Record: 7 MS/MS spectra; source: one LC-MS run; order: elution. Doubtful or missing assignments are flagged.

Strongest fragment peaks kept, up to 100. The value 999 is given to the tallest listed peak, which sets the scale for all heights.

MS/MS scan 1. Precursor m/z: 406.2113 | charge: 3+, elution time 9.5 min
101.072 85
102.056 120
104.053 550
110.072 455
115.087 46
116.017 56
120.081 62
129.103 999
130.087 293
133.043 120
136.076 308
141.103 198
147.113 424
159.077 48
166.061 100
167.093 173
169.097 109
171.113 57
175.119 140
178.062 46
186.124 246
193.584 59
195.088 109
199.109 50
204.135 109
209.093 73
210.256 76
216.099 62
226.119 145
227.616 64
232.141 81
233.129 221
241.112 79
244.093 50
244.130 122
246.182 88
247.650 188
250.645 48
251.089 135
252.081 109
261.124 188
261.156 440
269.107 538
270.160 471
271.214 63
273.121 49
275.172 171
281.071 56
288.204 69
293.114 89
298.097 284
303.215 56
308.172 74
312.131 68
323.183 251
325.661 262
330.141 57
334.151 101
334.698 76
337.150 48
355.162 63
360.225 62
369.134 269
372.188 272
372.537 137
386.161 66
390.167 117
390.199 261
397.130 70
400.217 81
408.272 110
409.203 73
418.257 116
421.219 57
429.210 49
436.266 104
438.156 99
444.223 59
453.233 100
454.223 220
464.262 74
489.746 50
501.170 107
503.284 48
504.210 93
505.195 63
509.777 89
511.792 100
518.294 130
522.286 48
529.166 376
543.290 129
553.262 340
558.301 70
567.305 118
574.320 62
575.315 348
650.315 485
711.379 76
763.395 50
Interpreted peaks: 147.113 y1 +K, 261.156 y2 +N, 390.199 y3 +E, 553.262 y4 +Y, 650.315 y5 +P, 325.661 y5(2+), 763.395 y6 +I, 543.290 y8(2+) +HK[Carbamidomethyl], 269.107 b2 +MH, 454.223 b3 +K[Carbamidomethyl], 227.616 b3(2+), 567.305 b4 +I, 129.103 y1-H2O, 130.087 y1-NH3, 244.130 y2-NH3, 372.188 y3-H2O, 241.112 a2, 390.167 internal-PYE, 436.266 internal-HK[Carbamidomethyl]I, 504.210 internal-PYEN, 102.056 immonium E, 104.053 immonium M, 110.072 immonium H, 136.076 immonium Y
Candidates:
1. MHK[Carbamidomethyl]IPYENK [likely, 75%]

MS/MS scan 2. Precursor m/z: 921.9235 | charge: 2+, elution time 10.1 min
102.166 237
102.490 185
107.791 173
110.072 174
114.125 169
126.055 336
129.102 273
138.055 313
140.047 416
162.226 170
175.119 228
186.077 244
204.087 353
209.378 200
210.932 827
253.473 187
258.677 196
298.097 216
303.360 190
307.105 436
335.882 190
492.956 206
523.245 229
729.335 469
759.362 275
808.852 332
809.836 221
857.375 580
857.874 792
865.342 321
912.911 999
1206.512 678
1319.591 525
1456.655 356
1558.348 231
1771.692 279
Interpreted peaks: 175.119 y1 +R, 865.342 y7, 1206.512 y10 +NNL, 1319.591 y11 +I, 1456.655 y12 +H, 808.852 y13(2+) +C[Carbamidomethyl], 857.375 y14(2+) +P, 523.245 b4, 912.911 prec-NH3(2+), 110.072 immonium H, 857.874 y14(2+) 13C
Candidates:
1. KPC[Carbamidomethyl]HINNLEC[Carbamidomethyl]SGQER at M+1 [confident, 99%]

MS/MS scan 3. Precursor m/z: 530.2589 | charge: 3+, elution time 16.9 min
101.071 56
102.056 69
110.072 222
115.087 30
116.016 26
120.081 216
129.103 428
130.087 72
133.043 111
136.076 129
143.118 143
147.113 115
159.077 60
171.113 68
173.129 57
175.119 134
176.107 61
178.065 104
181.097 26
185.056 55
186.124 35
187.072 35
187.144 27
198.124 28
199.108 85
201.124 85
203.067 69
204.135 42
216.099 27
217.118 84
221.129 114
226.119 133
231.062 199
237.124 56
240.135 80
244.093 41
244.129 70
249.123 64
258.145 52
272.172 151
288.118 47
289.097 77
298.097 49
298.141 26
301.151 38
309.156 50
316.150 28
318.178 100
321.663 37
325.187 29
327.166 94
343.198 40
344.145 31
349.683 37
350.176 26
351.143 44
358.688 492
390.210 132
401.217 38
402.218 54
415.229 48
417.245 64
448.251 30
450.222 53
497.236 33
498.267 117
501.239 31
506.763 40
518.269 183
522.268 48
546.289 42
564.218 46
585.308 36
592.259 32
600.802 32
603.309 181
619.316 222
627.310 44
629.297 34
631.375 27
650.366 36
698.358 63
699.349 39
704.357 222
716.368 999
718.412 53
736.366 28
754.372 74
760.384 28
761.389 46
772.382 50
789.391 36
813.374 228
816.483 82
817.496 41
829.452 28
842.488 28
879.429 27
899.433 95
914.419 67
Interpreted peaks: 175.119 y1 +R, 448.251 y4 +TTA, 585.308 y5 +H, 899.433 y9, 450.222 y9(2+), 506.763 y10(2+) +L, 600.802 y12(2+) +TS, 289.097 b2 +C[Carbamidomethyl]Q, 133.043 a1, 101.071 immonium Q, 102.056 immonium E, 110.072 immonium H
Candidates:
1. C[Carbamidomethyl]QVTSLGGEAHTTAR at M+1 [possible, 55%]

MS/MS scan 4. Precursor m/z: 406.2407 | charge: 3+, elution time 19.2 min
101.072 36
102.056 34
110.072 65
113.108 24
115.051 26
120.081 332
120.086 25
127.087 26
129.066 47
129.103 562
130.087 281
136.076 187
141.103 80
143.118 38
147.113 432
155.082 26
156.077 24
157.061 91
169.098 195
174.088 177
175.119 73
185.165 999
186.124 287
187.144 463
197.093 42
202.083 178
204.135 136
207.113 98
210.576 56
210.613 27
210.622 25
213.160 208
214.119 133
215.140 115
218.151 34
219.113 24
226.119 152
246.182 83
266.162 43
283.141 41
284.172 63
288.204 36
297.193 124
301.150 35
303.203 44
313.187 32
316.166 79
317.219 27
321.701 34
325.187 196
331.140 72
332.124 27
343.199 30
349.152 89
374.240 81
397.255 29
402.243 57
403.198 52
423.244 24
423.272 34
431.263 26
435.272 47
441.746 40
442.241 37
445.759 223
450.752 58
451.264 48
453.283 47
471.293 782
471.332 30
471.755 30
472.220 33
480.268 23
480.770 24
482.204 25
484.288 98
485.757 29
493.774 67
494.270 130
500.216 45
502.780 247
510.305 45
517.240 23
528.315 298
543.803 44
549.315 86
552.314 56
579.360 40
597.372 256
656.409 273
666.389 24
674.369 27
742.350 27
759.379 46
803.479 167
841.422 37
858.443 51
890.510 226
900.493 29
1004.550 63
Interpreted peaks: 147.113 y1 +K, 246.182 y2 +V, 317.219 y3 +A, 374.240 y4 +G, 471.293 y5 +P, 656.409 y6 +K[Carbamidomethyl], 803.479 y7 +F, 402.243 y7(2+), 890.510 y8 +S, 445.759 y8(2+), 1004.550 y9 +N, 502.780 y9(2+), 552.314 y10(2+) +V, 213.160 b2 +IV, 900.493 b8, 450.752 b8(2+), 129.103 y1-H2O, 130.087 y1-NH3, 493.774 y9-H2O(2+), 494.270 y9-NH3(2+), 543.803 y10-NH3(2+), 441.746 b8-H2O(2+), 442.241 b8-NH3(2+), 185.165 a2, 101.072 internal-GA-CO, 127.087 internal-PG-CO, 129.066 internal-GA, 155.082 internal-PG, 174.088 internal-NS-CO, 186.124 internal-VN-CO, 202.083 internal-NS, 214.119 internal-VN, 226.119 internal-PGA, 283.141 internal-VNS-H2O, 301.150 internal-VNS, 325.187 internal-PGAV, 331.140 internal-NSF-H2O, 349.152 internal-NSF, 120.081 immonium F
Candidates:
1. IVNSFK[Carbamidomethyl]PGAVK [likely, 75%]

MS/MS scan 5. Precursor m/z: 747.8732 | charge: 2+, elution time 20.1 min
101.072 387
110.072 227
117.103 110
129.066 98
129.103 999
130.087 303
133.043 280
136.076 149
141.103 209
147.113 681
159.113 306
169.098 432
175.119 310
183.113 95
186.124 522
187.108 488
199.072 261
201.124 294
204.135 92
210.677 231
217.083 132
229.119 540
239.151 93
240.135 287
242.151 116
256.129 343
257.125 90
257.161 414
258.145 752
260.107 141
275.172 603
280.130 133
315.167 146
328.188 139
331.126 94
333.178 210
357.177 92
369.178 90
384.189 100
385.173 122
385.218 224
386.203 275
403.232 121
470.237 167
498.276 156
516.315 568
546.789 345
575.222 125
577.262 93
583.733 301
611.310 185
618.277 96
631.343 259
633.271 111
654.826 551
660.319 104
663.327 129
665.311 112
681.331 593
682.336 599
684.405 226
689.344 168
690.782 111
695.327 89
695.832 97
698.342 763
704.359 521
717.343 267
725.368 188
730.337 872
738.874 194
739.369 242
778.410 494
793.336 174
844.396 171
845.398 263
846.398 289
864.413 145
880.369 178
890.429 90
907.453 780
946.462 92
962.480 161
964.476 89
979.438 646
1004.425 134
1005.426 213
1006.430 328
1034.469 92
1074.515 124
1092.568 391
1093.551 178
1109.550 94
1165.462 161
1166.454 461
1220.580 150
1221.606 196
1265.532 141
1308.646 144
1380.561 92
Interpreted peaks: 147.113 y1 +K, 275.172 y2 +Q, 403.232 y3 +Q, 516.315 y4 +L, 631.343 y5 +D, 778.410 y6 +F, 907.453 y7 +E, 1092.568 y8 +K[Carbamidomethyl], 546.789 y8(2+), 1221.606 y9 +E, 611.310 y9(2+), 1308.646 y10 +S, 654.826 y10(2+), 698.342 y11(2+) +S, 187.108 b2 +VS, 717.343 b6, 864.413 b7 +F, 979.438 b8 +D, 1220.580 b10 +LQ, 129.103 y1-H2O, 130.087 y1-NH3, 257.161 y2-H2O, 258.145 y2-NH3, 385.218 y3-H2O, 386.203 y3-NH3, 890.429 y7-NH3, 689.344 y11-H2O(2+), 169.098 b2-H2O, 256.129 b3-H2O, 385.173 b4-H2O, 846.398 b7-H2O, 1074.515 b9-H2O, 159.113 a2, 738.874 prec-H2O(2+), 739.369 prec-NH3(2+), 199.072 internal-SE-H2O, 201.124 internal-DL-CO, 217.083 internal-SE, 229.119 internal-DL, 242.151 internal-LQ, 257.125 internal-QQ, 315.167 internal-EK[Carbamidomethyl], 357.177 internal-DLQ, 577.262 internal-K[Carbamidomethyl]EFD, 101.072 immonium Q
Candidates:
1. VSSEK[Carbamidomethyl]EFDLQQK [likely, 65%]
2. VSSEKE[Carbamidomethyl]FDLQQK [unlikely, 10%]

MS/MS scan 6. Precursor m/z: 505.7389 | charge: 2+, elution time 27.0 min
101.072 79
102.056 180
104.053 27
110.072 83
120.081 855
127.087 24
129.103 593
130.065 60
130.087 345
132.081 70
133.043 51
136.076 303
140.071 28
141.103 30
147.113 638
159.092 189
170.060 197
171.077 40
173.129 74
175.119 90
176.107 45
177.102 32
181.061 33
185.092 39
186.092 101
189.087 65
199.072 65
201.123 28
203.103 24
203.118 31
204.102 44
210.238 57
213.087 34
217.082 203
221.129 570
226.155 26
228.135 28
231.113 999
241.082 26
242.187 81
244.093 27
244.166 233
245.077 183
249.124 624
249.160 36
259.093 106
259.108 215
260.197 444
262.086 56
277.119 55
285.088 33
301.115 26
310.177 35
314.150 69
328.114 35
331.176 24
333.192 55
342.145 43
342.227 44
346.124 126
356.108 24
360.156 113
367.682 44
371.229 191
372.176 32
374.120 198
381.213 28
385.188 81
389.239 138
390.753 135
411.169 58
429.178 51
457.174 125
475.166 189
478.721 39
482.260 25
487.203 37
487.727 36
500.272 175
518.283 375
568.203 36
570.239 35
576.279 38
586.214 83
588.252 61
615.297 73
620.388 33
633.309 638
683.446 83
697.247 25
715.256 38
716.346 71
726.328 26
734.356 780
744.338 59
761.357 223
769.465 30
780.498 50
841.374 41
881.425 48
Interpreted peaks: 147.113 y1 +K, 333.192 y2 +W, 576.279 y4 +DQ, 761.357 y6 +GQ, 249.124 b2 +TF, 129.103 y1-H2O, 130.087 y1-NH3, 744.338 y6-NH3, 372.176 y6-H2O(2+), 231.113 b2-H2O, 221.129 a2, 301.115 internal-GQD, 101.072 immonium Q, 120.081 immonium F, 159.092 immonium W
Candidates:
1. TFGQDQWK at M+1 [possible, 45%]
2. TFQGDQWK at M+1 [unlikely, 10%]

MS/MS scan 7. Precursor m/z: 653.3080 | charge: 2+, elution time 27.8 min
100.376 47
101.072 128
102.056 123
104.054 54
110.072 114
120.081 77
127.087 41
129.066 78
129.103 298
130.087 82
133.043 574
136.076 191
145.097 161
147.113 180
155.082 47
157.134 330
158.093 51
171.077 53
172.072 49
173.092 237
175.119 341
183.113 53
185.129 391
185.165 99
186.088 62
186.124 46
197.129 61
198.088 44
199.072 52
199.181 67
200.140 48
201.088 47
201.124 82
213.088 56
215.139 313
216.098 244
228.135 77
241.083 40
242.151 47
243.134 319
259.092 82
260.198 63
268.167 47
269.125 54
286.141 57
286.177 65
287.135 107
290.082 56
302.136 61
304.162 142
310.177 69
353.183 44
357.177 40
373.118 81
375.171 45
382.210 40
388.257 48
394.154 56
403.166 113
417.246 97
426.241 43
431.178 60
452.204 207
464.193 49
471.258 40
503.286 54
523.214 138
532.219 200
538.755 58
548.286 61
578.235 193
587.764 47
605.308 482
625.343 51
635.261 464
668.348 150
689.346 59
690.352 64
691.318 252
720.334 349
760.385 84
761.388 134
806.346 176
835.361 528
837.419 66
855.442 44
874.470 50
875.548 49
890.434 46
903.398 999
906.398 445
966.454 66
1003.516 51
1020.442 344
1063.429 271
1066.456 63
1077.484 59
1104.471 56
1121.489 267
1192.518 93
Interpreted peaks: 175.119 y1 +R, 304.162 y2 +E, 417.246 y3 +I, 548.286 y4 +M, 605.308 y5 +G, 720.334 y6 +D, 835.361 y7 +D, 906.398 y8 +A, 1020.442 y9 +N, 1121.489 y10 +T, 1192.518 y11 +A, 185.129 b2 +LA, 286.177 b3 +T, 471.258 b5 +NA, 158.093 y1-NH3, 287.135 y2-NH3, 1104.471 y10-NH3, 587.764 y11-H2O(2+), 268.167 b3-H2O, 382.210 b4-H2O, 157.134 a2, 102.056 immonium E, 104.054 immonium M
Candidates:
1. LATNADDGMIER [confident, 99%]

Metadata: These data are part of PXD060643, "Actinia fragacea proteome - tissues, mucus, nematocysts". Source organism: Actinia fragacea. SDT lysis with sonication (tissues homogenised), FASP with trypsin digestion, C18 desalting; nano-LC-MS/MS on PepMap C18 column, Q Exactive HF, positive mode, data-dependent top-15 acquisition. Experimental condition: extract: SDT buffer protein extract, trypsin digest. Digestion of the proteins employed trypsin. Spectra were recorded on Q Exactive HF using HCD fragmentation.